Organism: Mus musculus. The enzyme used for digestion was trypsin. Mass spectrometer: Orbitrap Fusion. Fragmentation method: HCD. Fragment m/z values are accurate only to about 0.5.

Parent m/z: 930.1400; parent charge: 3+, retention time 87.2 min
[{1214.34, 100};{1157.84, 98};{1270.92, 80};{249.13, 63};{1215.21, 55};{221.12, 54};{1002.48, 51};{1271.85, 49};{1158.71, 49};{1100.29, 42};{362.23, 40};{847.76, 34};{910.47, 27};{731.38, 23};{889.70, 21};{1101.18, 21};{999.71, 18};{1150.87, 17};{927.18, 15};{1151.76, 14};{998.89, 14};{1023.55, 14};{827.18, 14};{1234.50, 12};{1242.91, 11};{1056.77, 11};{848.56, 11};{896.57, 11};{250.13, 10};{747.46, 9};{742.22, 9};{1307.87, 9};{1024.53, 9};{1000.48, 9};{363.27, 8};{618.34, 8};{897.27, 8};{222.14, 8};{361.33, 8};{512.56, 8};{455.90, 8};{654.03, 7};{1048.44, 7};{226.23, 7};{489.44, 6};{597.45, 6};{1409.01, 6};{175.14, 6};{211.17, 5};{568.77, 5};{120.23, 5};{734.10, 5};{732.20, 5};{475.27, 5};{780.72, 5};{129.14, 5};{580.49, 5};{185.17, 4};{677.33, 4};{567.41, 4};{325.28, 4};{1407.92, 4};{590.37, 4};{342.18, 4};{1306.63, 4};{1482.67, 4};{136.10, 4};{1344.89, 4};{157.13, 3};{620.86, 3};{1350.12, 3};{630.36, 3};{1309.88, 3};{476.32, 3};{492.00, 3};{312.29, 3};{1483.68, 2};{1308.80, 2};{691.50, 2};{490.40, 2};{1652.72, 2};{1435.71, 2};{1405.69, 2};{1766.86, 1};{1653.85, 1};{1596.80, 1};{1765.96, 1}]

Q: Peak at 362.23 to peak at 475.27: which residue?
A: The gap amounts to 113.04; the matching residue is leucine or isoleucine (L/I) at residue mass 113.08.

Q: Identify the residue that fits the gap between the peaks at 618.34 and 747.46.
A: The step is 129.12; glutamate (E) has residue mass 129.04 and matches it.

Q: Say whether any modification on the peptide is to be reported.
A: No.

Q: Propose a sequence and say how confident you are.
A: TFLLDSDYERIELGLLYEEKGER
Confidence: 0.99
Close rivals: none

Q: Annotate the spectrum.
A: y1 = 175.14; y3 = 361.33; y4 = 489.44; y5 = 618.34; y6 = 747.46; y7 = 910.47; y7^2+ = 455.90; y8 = 1023.55; y8^2+ = 512.56; y10^2+ = 597.45; y11 = 1306.63; y11^2+ = 654.03; y12 = 1435.71; y16^2+ = 998.89; y17^2+ = 1056.77; y18^2+ = 1100.29; y19^2+ = 1157.84; y20^2+ = 1214.34; y21^2+ = 1270.92; y21^3+ = 847.76; y22^3+ = 896.57; b2 = 249.13; b3 = 362.23; b4 = 475.27; b5 = 590.37; b10^2+ = 620.86; b12 = 1482.67; b12^2+ = 742.22; b14 = 1652.72; b14^2+ = 827.18; b15 = 1765.96; b19^2+ = 1150.87; b21^2+ = 1242.91; b22^2+ = 1307.87; y1-H2O = 157.13; a2 = 221.12; b21-H2O^2+ or b21-NH3^2+ = 1234.50; Imm-F = 120.23; Imm-Y = 136.10; b3 isotope = 363.27; y4 isotope = 490.40; y8 isotope = 1024.53; b12 isotope = 1483.68; b14 isotope = 1653.85; b15 isotope = 1766.86

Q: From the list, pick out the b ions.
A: b2, b3, b4, b5, b10, b12, b14, b15, b19, b21 and b22.

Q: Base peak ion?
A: mz=1214.34; ion=y20^2+; description=the last 20 residues (LDSDYERIELGLLYEEKGER), charge 2+

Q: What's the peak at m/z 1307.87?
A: The ion b22^2+ gives the peak at m/z 1307.87; it corresponds to the first 22 residues (TFLLDSDYERIELGLLYEEKGE), charge 2+.

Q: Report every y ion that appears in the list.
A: y1, y3, y4, y5, y6, y7, y8, y10, y11, y12, y16, y17, y18, y19, y20, y21 and y22.